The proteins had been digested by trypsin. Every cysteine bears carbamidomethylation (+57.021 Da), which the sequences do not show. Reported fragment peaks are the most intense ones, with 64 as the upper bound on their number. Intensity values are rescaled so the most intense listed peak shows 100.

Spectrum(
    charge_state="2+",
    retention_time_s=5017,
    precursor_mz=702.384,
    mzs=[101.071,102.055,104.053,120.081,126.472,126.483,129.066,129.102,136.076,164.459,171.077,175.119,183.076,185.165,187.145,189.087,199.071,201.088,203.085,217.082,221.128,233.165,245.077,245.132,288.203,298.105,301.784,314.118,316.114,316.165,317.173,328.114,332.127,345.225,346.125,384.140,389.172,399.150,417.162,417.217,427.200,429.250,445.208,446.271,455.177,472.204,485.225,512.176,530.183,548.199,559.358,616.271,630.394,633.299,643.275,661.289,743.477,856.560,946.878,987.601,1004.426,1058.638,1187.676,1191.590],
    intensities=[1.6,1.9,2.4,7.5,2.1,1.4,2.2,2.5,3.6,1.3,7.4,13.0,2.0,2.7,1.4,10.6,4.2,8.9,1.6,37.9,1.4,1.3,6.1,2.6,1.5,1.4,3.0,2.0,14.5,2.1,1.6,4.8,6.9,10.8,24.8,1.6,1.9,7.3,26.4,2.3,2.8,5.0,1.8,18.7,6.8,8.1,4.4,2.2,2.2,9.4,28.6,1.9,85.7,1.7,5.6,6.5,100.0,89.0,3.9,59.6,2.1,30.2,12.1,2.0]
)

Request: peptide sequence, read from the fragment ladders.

At charge 2+, a precursor m/z of 702.384 gives a neutral mass of 1402.753 Da.

Starting from water plus a proton (19.018), the y series reads from the C-terminus:
y1 175.119: +156.101 = R
y2 288.203: +113.084 = L/I
y3 345.225: +57.022 = G
y4 446.271: +101.046 = T
y5 559.358: +113.087 = L/I
y6 630.394: +71.036 = A
y7 743.477: +113.083 = L/I
y8 856.560: +113.083 = L/I
y9 987.601: +131.041 = M
y10 1058.638: +71.037 = A
y11 1187.676: +129.038 = E
Going from the last y ion to the whole peptide (MH+): 216.08 = a gap that may be D + T, or E + S (this step gives no order)

b ladder (N-terminus first), start = proton (1.007):
b2 217.082: +216.075 = a gap that may be D + T, or E + S (this step gives no order)
b3 346.125: +129.043 = E
b4 417.162: +71.037 = A
b5 548.199: +131.037 = M
b6 661.289: +113.090 = L/I

Reading, N- to C-terminus: [gap 216.075]EAMLLALTGLR (unresolved stretches are given as masses). L stands for leucine or isoleucine, which have the same mass.

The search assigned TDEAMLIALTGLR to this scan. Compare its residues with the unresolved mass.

The gap of 216.075 is TD, calculated 216.075.
Total: 1402.749 Da calculated, 1402.753 Da from the precursor.

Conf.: firm
Explained peaks: 743.477 y7 | 856.560 y8 | 630.394 y6 | 987.601 y9 | 217.082 b2 | 1058.638 y10 | 559.358 y5 | 417.162 b4 | 346.125 b3 | 446.271 y4 | 316.114 internal DEA | 175.119 y1 | 1187.676 y11 | 345.225 y3 | 189.087 a2 | 548.199 b5 | 201.088 internal EA | 399.150 b4-H2O | 332.127 internal EAM | 661.289 b6 | 245.077 internal DE | 643.275 b6-H2O | 429.250 y4-NH3 | 328.114 b3-H2O | 199.071 b2-H2O | 245.132 internal ML | 104.053 imm(M) | 314.118 internal EAM-H2O | 183.076 internal EA-H2O | 102.055 imm(E) | 445.208 internal EAML | 203.085 internal AM | 288.203 y2 | 298.105 internal DEA-H2O